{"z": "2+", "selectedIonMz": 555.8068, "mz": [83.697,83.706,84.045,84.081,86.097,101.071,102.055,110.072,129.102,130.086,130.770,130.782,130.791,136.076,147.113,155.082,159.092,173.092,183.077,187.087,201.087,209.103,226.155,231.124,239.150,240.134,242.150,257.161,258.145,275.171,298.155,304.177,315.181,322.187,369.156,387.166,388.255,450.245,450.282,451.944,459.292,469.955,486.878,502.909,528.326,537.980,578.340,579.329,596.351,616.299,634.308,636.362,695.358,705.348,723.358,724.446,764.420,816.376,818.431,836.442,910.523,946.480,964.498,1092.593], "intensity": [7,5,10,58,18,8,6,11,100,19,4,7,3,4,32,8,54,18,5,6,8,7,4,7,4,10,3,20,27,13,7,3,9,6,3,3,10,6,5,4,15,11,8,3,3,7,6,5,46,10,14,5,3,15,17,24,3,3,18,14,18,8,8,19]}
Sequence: EAWKHAIQK
Est. probability: 99%
PTMs: none | Precursor mass error: +0.8 ppm | Cleavages seen: 7 of 8 | Protein's organism: Homo sapiens | Residues whose order the peaks leave open: E1-A2
Marked peaks:
mz,ion
147.113,y1
275.171,y2
388.255,y3
459.292,y4
596.351,y5
724.446,y6
910.523,y7
201.087,b2
387.166,b3
723.358,b6
836.442,b7
964.498,b8
129.102,y1-H2O
130.086,y1-NH3
257.161,y2-H2O
258.145,y2-NH3
579.329,y5-NH3
183.077,b2-H2O
369.156,b3-H2O
634.308,b5-H2O
705.348,b6-H2O
818.431,b7-H2O
946.480,b8-H2O
102.055,a1
173.092,a2
695.358,a6
209.103,int. HA
242.150,int. IQ
315.181,int. WK
322.187,int. HAI
450.245,int. HAIQ
450.282,int. KHAI
84.045,E-H2O immonium
84.081,K-NH3 immonium
86.097,L/I immonium
101.071,Q immonium
110.072,H immonium
159.092,W immonium

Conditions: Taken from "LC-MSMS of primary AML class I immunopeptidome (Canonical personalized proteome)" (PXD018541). The biological source of the sample is Homo sapiens. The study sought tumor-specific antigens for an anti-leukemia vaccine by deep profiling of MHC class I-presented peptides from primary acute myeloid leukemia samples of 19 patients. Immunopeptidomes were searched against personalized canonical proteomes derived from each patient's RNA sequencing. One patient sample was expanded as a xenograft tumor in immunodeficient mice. Sample details: material: leukemic blasts; clinical group: acute myeloid leukemia; extract: MHC class I peptides. Which protease was used? None; the peptides were measured undigested. The data come from Q Exactive HF.